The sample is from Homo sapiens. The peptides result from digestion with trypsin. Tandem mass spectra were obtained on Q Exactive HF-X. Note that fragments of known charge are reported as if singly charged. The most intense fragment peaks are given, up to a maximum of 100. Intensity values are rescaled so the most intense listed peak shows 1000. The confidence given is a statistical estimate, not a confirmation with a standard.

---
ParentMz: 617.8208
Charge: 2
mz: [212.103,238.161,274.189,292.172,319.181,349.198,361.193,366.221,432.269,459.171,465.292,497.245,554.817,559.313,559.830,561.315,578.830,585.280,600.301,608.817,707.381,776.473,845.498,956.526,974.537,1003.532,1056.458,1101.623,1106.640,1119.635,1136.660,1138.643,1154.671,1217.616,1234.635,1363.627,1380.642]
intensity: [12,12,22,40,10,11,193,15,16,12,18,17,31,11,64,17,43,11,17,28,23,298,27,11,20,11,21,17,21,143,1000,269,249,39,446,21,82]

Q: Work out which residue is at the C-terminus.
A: Arginine, written R.

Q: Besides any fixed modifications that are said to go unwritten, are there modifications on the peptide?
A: Yes. What should be reported: a heavy SILAC label on R1, phosphorylation on S3 and a heavy SILAC label on R10.

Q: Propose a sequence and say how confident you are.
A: R(+6)ES(ph)PTIVQGR(+6), probability 99%

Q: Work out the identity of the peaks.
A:
- y2, 238.161
- b2, 292.172
- y3-NH3, 349.198
- b3-H3PO4, 361.193
- y3, 366.221
- b3, 459.171
- y4, 465.292
- precursor-H2O(2+), 608.817
- y7, 776.473
- y8-H3PO4, 845.498
- b9-H3PO4, 956.526
- y9-H3PO4, 974.537
- precursor, 1234.635

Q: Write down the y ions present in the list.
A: y2, y3, y4 and y7.

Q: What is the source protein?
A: Histidine--tRNA ligase, mitochondrial (HARS2, P49590), residues 159 to 168.

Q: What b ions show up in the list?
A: b2 and b3.